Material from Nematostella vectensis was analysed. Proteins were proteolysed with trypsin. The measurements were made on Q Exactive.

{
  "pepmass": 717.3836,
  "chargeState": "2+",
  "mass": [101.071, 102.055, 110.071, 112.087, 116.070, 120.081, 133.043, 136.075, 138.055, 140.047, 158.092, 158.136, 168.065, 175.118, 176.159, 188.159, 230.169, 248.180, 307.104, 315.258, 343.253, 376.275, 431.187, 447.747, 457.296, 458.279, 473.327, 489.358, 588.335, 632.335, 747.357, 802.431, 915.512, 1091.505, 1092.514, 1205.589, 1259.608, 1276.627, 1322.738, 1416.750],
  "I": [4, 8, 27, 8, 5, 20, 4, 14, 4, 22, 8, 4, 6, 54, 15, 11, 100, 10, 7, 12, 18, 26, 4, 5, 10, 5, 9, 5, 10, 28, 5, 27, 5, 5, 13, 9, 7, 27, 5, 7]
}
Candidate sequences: {"(+229.16)-LNMVDLAGSER": 0.99}
Precursor error: -1.4 ppm | Backbone bonds with an ion: 7 of 10 | Source protein: Kinesin-like protein (NEMVEDRAFT_v1g166826, A7S5X0) | Protein's organism: Nematostella vectensis
Assignments: cleaved tag 230.169 | y(1) 175.118 | y(6) 632.335 | b(5) 802.431 | b(1) 343.253 | a(1) 315.258 | b(3) 588.335 | b(2) 457.296 | y(1)-NH3 158.092 | immonium R-NH3 112.087 | immonium E 102.055 | y(7) 747.357 | y(10) 1091.505 | b(6) 915.512 | y(4)-NH3 431.187